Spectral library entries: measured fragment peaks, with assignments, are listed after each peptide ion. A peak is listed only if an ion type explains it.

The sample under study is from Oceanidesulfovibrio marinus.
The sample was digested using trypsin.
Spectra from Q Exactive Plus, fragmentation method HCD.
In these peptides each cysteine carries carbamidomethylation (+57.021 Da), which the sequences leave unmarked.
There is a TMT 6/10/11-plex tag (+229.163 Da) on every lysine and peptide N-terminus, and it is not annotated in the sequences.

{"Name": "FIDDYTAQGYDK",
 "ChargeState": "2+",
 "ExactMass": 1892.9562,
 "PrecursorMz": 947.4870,
 "msms": [[136.0755, 3, "Imm-Y"], [230.1699, 76, "whole tag"], [349.2429, 14, "a1"], [376.2748, 100, "y1"], [377.2378, 38, "b1"], [462.3268, 4, "a2"], [490.3221, 21, "b2"], [491.2989, 14, "y2"], [605.3486, 51, "b3"], [654.3639, 7, "y3"], [711.3862, 22, "y4"], [720.3755, 56, "b4"], [822.4214, 4, "y5-NH3"], [839.4454, 10, "y5"], [883.4384, 12, "b5"], [910.4824, 12, "y6"], [938.4778, 13, "precursor-H2O^2"], [938.9788, 18, "precursor-NH3^2"], [984.4882, 11, "b6"], [1011.5275, 12, "y7"], [1055.5229, 9, "b7"], [1174.5930, 28, "y8"], [1183.5852, 10, "b8"], [1240.6055, 3, "b9"], [1289.6195, 17, "y9"], [1403.6699, 4, "b10"], [1404.6473, 11, "y10"], [1517.7306, 8, "y11"], [1518.7001, 22, "b11"]]}
Reliability: 99%